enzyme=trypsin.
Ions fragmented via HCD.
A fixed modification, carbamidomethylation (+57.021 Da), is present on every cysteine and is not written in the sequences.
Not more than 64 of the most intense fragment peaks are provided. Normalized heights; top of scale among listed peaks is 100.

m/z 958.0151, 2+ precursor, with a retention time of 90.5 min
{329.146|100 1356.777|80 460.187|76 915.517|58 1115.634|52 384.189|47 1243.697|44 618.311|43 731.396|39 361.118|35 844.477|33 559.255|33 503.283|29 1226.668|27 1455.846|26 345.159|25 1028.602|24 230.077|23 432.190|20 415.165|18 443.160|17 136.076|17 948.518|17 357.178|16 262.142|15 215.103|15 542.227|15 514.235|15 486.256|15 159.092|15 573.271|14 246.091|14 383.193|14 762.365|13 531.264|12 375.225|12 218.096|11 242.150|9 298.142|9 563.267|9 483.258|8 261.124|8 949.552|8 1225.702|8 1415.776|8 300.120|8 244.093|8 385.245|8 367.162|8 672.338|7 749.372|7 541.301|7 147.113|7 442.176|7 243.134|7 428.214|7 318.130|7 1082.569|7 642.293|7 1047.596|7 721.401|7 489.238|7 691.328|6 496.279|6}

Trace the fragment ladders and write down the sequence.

The precursor appears at m/z 958.0151 with charge 2+; its neutral mass is 1914.016 Da.

y series, C-terminal residue first, counted from water plus a proton (19.018):
y1 147.113: +128.095 = K
y2 262.142: +115.029 = D
y3 375.225: +113.083 = L/I
y4 503.283: +128.058 = Q
y5 618.311: +115.028 = D
y6 731.396: +113.085 = L/I
y7 844.477: +113.081 = L/I
y8 915.517: +71.040 = A
y9 1028.602: +113.085 = L/I
y10 1115.634: +87.032 = S
y11 1243.697: +128.063 = Q
y12 1356.777: +113.080 = L/I
y13 1455.846: +99.069 = V
Going from the last y ion to the whole peptide (MH+): 459.18 = residues not identified by this step

b series, N-terminal end first, starting from the mass of a proton (1.007):
b2 215.103: +214.096 = perhaps D + V (order unknown)
b3 329.146: +114.043 = N
b4 460.187: +131.041 = M
b5 559.255: +99.068 = V
b6 672.338: +113.083 = L/I

Sequence with mass gaps: <gap 214.096>NMVLQSLALLDQLDK. L stands for leucine or isoleucine, which have the same mass.

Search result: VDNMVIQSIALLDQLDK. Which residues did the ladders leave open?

214.096 Da is VD, whose residues add up to 214.095.
The whole peptide comes to 1914.013 Da, against 1914.016 measured.

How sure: firm, 99%
What each peak is: 147.113 [y1], 262.142 [y2], 375.225 [y3], 503.283 [y4], 618.311 [y5], 731.396 [y6], 844.477 [y7], 915.517 [y8], 1028.602 [y9], 1115.634 [y10], 1243.697 [y11], 1356.777 [y12], 1455.846 [y13], 215.103 [b2], 329.146 [b3], 460.187 [b4], 559.255 [b5], 672.338 [b6], 486.256 [y4-NH3], 1226.668 [y11-NH3], 442.176 [b4-H2O], 443.160 [b4-NH3], 542.227 [b5-NH3], 432.190 [a4], 531.264 [a5], 218.096 [internal-NM-CO], 230.077 [internal-DN], 242.150 [internal-IQ], 244.093 [internal-DQ], 246.091 [internal-NM], 345.159 [internal-NMV], 357.178 [internal-LDQ], 361.118 [internal-DNM], 385.245 [internal-SIAL]